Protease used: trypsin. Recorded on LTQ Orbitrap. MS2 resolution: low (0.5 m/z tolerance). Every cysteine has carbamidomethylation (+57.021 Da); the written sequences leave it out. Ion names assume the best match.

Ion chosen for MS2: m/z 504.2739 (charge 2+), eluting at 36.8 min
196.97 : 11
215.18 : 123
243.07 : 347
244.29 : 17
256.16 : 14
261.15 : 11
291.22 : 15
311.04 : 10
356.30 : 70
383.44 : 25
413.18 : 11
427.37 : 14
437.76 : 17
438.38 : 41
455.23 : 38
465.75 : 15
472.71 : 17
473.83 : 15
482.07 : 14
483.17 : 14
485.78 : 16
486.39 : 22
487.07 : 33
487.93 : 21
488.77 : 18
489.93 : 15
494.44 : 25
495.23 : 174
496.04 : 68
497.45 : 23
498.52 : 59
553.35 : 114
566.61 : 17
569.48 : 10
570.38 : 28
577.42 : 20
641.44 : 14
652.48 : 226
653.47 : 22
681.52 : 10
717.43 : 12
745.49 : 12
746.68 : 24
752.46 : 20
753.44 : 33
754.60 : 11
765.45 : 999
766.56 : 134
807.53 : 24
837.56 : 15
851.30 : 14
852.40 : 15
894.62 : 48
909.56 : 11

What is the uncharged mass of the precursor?
First m/z − 1.00728, then × 2: 1006.533 Da.

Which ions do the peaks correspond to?
y7 at 765.45 | b2 at 243.07 | y6 at 652.48 | precursor-H2O++ at 495.23 | y7 isotope at 766.56 | a2 at 215.18 | y5 at 553.35 | b3 at 356.30 | y8 at 894.62 | y4 at 438.38 | b4 at 455.23 | b5 at 570.38 | y7++ at 383.44 | y6 isotope at 653.47

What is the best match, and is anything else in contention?
IEIVDFSGK
Estimated confidence: very high

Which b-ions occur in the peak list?
b2, b3, b4 and b5.

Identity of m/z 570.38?
Peak m/z 570.38 -> b5: the first 5 residues (IEIVD), charge 1+.